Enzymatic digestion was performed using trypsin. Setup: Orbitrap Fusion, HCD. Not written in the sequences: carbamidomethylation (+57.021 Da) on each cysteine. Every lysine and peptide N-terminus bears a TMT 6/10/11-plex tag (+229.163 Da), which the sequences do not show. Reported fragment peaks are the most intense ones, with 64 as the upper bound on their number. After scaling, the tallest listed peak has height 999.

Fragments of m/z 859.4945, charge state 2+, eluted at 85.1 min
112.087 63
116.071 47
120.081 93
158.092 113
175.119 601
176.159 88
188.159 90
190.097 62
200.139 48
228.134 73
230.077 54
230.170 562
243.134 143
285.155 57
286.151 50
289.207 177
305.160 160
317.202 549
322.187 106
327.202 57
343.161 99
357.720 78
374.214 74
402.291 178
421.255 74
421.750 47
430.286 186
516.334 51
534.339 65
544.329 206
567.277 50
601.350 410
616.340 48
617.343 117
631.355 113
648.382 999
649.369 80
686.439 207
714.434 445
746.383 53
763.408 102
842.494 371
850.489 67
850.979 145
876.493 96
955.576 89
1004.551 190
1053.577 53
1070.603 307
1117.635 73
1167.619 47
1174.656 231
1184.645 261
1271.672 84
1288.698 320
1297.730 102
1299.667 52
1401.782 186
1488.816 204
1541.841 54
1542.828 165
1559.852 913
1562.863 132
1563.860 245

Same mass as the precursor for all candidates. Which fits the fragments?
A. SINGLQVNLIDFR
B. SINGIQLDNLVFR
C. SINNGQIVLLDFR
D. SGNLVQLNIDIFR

Best fit: B
For the b and y ions, the match counts are 14 for A, 22 for B, 8 for C and 6 for D.

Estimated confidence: 0.99
Assignments:
  175.119 y1
  322.187 y2
  421.255 y3
  534.339 y4
  648.382 y5
  763.408 y6
  876.493 y7
  1004.551 y8
  1117.635 y9
  1174.656 y10
  1288.698 y11
  1401.782 y12
  317.202 b1
  430.286 b2
  544.329 b3
  601.350 b4
  714.434 b5
  842.494 b6
  955.576 b7
  1070.603 b8
  1184.645 b9
  1297.730 b10
  158.092 y1-NH3
  305.160 y2-NH3
  631.355 y5-NH3
  746.383 y6-NH3
  1271.672 y11-NH3
  1053.577 b8-NH3
  1167.619 b9-NH3
  289.207 a1
  402.291 a2
  516.334 a3
  686.439 a5
  850.489 prec-H2O²⁺
  850.979 prec-NH3²⁺
  200.139 int(IN-CO)
  228.134 int(IN)
  230.077 int(DN)
  285.155 int(ING)
  327.202 int(NLV)
  343.161 int(LDN)
  112.087 imm R-NH3
  120.081 imm F
  230.170 cleaved tag